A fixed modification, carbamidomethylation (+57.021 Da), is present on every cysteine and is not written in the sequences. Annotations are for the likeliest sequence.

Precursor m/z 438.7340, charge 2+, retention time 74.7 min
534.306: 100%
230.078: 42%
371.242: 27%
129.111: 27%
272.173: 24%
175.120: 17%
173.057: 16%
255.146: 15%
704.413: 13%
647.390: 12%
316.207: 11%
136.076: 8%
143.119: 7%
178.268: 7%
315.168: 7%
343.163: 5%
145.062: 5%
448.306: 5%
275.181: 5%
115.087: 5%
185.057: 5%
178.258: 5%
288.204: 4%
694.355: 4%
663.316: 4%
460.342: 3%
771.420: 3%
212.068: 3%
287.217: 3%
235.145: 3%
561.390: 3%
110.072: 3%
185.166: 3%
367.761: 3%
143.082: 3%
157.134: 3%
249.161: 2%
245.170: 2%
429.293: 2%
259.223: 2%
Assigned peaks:
175.120,y1+ +R
272.173,y2+ +P
371.242,y3+ +V
534.306,y4+ +Y
647.390,y5+ +L
704.413,y6+ +G
173.057,b2+ +DG
230.078,b3+ +G
343.163,b4+ +L
255.146,y2-NH3+
212.068,b3-H2O+
145.062,a2+
315.168,a4+
136.076,immonium Y
Matches:
1. DGGLYVPR, probability 0.99
Elemental formula: C39H61N11O12 | Matched intensity: 70% | Bonds covered: 6 of 7 | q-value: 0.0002 | Source protein: Threonine synthase (thrC, Q2KBJ6) | Position in protein: 29-36 | Organism: Rhizobium etli | Measured neutral mass: 875.453 Da | Order not fixed by the main ion series: D1-G2

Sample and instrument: Organism of origin: Rhizobium etli CFN 42. The protease used was trypsin. Fragmentation by HCD; spectra measured on LTQ.